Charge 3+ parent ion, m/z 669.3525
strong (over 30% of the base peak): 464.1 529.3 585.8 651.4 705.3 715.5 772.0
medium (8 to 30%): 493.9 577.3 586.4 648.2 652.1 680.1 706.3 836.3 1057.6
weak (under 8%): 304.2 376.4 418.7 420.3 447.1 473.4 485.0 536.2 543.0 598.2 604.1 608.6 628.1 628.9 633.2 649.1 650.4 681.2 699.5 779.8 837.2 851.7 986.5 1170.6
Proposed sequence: [TMT6plex]-WLVATGEALMGALC[Carbamidomethyl]ER
Chance of being right: 0.99
Modifications: a TMT 6/10/11-plex tag on the N-terminus and carbamidomethylation on C14; Elemental formula: C85[13C]4H145N22[15N]O25S2; Bond coverage: 9 of 15; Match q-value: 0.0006; Precursor neutral mass: 2005.036 Da
Fragment matches: 304.2 -> y2, 418.7 -> y7++, 447.1 -> y3-NH3, 464.1 -> y3, 493.9 -> b7++, 529.3 -> b2 or b8++, 577.3 -> y4, 585.8 -> b9++, 648.2 -> y5, 649.1 -> y5 iso1, 651.4 -> b10++, 680.1 -> b11++, 699.5 -> b4, 705.3 -> y6, 706.3 -> y6 iso1, 715.5 -> b12++, 772.0 -> b13++, 836.3 -> y7, 837.2 -> y7 iso1, 986.5 -> b7, 1057.6 -> b8, 1170.6 -> b9

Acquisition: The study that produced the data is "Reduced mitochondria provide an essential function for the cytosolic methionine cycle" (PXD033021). Taxon: Paratrimastix pyriformis. The enzyme used for digestion was trypsin. The peptide ions were fragmented by CID; the mass spectrometer was Orbitrap Fusion. Fragment m/z values are accurate only to about 0.5.